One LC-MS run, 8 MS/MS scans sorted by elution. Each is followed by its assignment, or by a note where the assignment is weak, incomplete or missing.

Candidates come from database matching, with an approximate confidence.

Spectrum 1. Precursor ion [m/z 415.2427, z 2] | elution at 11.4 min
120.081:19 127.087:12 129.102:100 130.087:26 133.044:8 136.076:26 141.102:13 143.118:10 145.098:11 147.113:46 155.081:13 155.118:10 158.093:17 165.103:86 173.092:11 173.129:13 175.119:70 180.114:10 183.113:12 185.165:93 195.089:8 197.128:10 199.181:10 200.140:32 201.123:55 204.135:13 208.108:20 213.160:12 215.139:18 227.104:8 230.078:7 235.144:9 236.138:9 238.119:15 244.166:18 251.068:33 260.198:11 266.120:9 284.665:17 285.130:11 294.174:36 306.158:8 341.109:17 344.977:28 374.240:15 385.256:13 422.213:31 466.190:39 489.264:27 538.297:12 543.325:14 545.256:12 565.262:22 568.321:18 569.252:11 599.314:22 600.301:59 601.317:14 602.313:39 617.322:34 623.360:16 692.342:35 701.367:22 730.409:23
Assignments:
ion	m/z
y1	147.11
y2	260.20
y3	374.24
y4	489.26
y5	617.32
y6	730.41
b2	213.16
y1-18	129.10
y1-17	130.09
y5-17	600.30
a2	185.17
Candidate sequences:
  VIQN(deam)NLK (0.95)
PTMs: deamidation on N4; Theoretical neutral mass: 828.4705 Da; Bonds covered: 6 of 6; Protein's organism: Homo sapiens; Precursor neutral mass: 828.471 Da

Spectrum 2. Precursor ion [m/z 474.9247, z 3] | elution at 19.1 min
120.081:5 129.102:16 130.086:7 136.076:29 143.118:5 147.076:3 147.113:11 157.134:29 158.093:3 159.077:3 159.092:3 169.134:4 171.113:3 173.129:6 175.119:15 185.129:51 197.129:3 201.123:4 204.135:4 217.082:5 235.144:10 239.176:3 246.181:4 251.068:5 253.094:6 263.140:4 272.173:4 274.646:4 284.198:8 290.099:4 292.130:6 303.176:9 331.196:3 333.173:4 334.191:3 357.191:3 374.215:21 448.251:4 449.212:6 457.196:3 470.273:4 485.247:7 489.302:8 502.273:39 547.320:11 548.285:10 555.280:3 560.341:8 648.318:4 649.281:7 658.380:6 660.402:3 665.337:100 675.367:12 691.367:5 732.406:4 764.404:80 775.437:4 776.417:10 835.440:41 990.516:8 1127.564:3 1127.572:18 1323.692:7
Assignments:
ion	m/z
y1	147.11
y2	246.18
y4	489.30
y5	560.34
y6	675.37
y7	776.42
y9	990.52
y10	1127.57
y12	1323.69
b2	197.13
b5	548.29
b5^2+	274.65
y1-18	129.10
y1-17	130.09
y10-18^2+	555.28
a2	169.13
Candidate sequences:
  VPVHDVTDASK(fo)VK (0.90)
PTMs: formylation on K11; Theoretical neutral mass: 1421.7514 Da; Bonds covered: 11 of 12; Protein's organism: Homo sapiens; Precursor neutral mass: 1421.752 Da

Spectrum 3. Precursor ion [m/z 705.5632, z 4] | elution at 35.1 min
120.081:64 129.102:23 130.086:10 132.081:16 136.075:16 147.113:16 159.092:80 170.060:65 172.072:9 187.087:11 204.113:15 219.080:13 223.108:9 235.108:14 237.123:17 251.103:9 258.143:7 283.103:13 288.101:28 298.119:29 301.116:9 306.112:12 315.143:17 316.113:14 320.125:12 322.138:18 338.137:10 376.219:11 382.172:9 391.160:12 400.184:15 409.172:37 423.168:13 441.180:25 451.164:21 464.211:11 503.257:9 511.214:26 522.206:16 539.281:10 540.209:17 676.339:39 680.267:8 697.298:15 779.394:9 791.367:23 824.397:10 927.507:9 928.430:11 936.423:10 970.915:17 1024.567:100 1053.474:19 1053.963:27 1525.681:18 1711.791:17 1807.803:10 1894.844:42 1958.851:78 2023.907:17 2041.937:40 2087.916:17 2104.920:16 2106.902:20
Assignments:
ion	m/z
y1	147.11
y3	376.22
y4	539.28
y5	676.34
y6	791.37
y7	928.43
y12	1525.68
y14	1711.79
y15^2+	936.42
y16	1958.85
y17^2+	1053.47
b2	315.14
y1-18	129.10
y1-17	130.09
y2-17	258.14
y16-64	1894.84
y16-18^2+	970.92
y17-18	2087.92
b2-17	298.12
b6-17	697.30
QGN(deam) internal	301.12
QGN(deam)V internal	400.18
imm. F	120.08
imm. Y	136.08
imm. W	159.09
Candidate sequences:
  WQQGN(deam)VFSC(cam)SVM(ox)HEALHN(deam)HYTQK (0.50)
  WQQ(deam)GNVFSC(cam)SVM(ox)HEALHN(deam)HYTQK (0.45)
These differ only in where the modification sits.
Precursor neutral mass: 2818.224 Da

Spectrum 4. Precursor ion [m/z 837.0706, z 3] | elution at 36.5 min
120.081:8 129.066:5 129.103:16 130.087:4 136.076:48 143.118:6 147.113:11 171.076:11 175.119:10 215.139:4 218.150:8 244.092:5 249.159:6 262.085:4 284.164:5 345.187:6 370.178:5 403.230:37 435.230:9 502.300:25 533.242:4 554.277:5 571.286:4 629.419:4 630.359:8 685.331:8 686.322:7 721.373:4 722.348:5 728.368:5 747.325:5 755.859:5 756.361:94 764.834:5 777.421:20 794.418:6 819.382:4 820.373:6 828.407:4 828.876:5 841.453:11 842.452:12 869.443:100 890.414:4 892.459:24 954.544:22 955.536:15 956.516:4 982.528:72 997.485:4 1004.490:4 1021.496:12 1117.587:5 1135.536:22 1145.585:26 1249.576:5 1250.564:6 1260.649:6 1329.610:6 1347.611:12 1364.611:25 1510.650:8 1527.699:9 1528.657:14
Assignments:
ion	m/z
y1	147.11
y2	218.15
y4	403.23
y5	502.30
y6	630.36
y7	777.42
y8	892.46
y9	1021.50
y10	1135.54
y11	1250.56
y12	1364.61
y13	1527.70
y19^3+	722.35
b3	345.19
b5	571.29
b6	685.33
b7	756.36
b8	869.44
b8^2+	435.23
b9	982.53
b10	1145.59
y1-18	129.10
y1-17	130.09
y13-17	1510.65
b2-18	171.08
b7-17^2+	370.18
a7	728.37
a8	841.45
a9	954.54
EN internal	244.09
imm. F	120.08
imm. Y	136.08
a8 13C	842.45
Candidate sequences:
  TSRPENAIIYNN(deam)NEDFQVGQAK (0.80)
  TSRPENAIIYN(deam)NNEDFQVGQAK (0.15)
  TSRPENAIIYNNN(deam)EDFQVGQAK (0.05)
These differ only in where the modification sits.
Protein's organism: Homo sapiens; Precursor neutral mass: 2508.190 Da

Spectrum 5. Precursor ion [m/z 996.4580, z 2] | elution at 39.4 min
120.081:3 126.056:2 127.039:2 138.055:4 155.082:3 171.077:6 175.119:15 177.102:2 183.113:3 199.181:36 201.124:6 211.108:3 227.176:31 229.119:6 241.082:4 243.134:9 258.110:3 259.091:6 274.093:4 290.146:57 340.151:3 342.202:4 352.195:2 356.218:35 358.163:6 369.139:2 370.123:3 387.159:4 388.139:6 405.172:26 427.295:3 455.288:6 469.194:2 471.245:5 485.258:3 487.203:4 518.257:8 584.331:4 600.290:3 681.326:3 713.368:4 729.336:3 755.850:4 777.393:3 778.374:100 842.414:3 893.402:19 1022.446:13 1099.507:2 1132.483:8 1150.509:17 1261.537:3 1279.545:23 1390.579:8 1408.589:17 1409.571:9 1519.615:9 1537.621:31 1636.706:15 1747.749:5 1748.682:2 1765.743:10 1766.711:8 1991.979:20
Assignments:
ion	m/z
y1	175.12
y2	290.15
y3	405.17
y4	518.26
y5	681.33
y6	778.37
y7	893.40
y8	1022.45
y9	1150.51
y10	1279.55
y11	1408.59
y12	1537.62
y13	1636.71
y14	1765.74
b2	227.18
b3	356.22
b4	455.29
b5	584.33
b6	713.37
b7	842.41
b9	1099.51
y3-18	387.16
y9-18	1132.48
y10-18	1261.54
y11-18	1390.58
y12-18	1519.62
a2	199.18
a4	427.30
EV-28 internal	201.12
EV-18 internal	211.11
EV internal	229.12
EE-18 internal	241.08
IE internal	243.13
EQ internal	258.11
EE internal	259.09
EVE-18 internal	340.15
IEV internal	342.20
EVE internal	358.16
IEVE internal	471.25
EVEE internal	487.20
Candidate sequences:
  IIEVEEEQEDPYLN(deam)DR (0.99)
PTMs: deamidation on N14; Theoretical neutral mass: 1990.9007 Da; Bonds covered: 14 of 15; Protein's organism: Homo sapiens; Precursor neutral mass: 1990.901 Da

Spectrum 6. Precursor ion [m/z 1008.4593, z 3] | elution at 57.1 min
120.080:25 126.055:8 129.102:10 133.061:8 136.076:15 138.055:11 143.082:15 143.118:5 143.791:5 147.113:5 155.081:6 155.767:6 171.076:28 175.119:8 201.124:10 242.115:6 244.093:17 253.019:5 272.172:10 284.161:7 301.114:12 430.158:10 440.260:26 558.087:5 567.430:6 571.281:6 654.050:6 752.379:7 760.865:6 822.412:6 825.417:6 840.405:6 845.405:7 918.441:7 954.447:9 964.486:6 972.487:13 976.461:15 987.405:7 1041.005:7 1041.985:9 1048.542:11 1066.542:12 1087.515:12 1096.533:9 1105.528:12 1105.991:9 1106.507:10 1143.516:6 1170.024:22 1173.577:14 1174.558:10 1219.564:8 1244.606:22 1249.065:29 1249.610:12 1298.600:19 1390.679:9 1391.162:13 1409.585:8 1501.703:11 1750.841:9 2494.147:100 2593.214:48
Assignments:
ion	m/z
y1	175.12
y2	272.17
y4	440.26
y7	825.42
y8	972.49
y10	1173.58
y11	1244.61
y14	1501.70
y19^2+	1041.01
y21^2+	1170.02
y22^2+	1219.56
b2	244.09
b3	301.11
b4	430.16
b13	1409.59
imm. F	120.08
Candidate sequences:
  DQGEVGVEEEPFALGAEASNFQQEPAPR with a sodium ion in place of a proton (+21.982 Da) (unlocalised) (0.90)
Protein's organism: Homo sapiens; Precursor neutral mass: 3022.356 Da

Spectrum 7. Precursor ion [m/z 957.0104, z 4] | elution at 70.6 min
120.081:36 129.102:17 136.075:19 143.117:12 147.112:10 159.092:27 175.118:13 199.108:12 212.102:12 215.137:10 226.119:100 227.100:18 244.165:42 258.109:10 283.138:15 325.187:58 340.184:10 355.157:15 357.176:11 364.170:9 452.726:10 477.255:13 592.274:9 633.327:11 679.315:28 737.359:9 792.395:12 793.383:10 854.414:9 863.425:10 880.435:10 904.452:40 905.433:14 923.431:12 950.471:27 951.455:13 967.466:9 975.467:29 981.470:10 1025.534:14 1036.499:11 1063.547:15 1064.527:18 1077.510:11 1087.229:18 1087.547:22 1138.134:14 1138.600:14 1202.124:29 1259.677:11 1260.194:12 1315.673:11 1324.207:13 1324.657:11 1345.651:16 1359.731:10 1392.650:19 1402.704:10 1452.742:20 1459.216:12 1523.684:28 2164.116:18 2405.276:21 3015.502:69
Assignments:
ion	m/z
y1	147.11
y2	244.17
y12	1315.67
y19^2+	1025.53
y22	2405.28
y23^2+	1259.68
y24^2+	1324.21
y25^2+	1359.73
y26^2+	1452.74
b3	340.18
b27	3015.50
y1-18	129.10
y7-17	793.38
b8-17	904.45
b12-18	1402.70
a2	215.14
imm. W	159.09
Candidate sequences:
  LEPQVPEQWAELELIVQ(deam)RPGPVPAHSLC(cam)GHLVPK (0.75)
  none of these (0.25)
Precursor neutral mass: 3824.012 Da

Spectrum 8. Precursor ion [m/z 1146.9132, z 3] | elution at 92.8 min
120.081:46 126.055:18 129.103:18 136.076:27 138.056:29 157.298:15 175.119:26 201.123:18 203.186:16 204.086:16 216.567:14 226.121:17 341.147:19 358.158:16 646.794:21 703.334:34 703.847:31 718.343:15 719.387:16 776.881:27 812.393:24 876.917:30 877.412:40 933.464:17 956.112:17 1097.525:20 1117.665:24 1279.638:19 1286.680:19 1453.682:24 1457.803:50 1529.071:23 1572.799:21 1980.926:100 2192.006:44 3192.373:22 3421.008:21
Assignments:
ion	m/z
y11	1117.67
y14	1457.80
y15	1572.80
b11^2+	646.79
b12^2+	703.33
b13^2+	776.88
b14^2+	812.39
b15^2+	876.92
b16^2+	933.46
b17	1980.93
y1-18	129.10
VT internal	201.12
QP internal	226.12
PDQ internal	341.15
imm. F	120.08
b15^2+ 13C	877.41
Candidate sequences:
  KPGSPWENVC(cam)HLFAELDPDQPAGAIVTFITK isolated at M+1 (0.90)
PTMs: carbamidomethylation on C10; Theoretical neutral mass: 3436.7126 Da; Bonds covered: 8 of 30; Protein's organism: Homo sapiens; Precursor neutral mass: 3437.718 Da (M+1 peak)

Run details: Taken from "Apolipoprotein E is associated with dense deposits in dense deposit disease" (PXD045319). Sample species: Homo sapiens. The study compares the glomerular proteome of two forms of C3 glomerulopathy, dense deposit disease and C3 glomerulonephritis, to explain why deposits appear dense only in dense deposit disease. Glomeruli were laser-microdissected from kidney biopsies of patient cases and controls and analysed by label-free LC-MS/MS. Sample details: material: laser-microdissected glomeruli (FFPE kidney biopsy). Digestion was done with trypsin.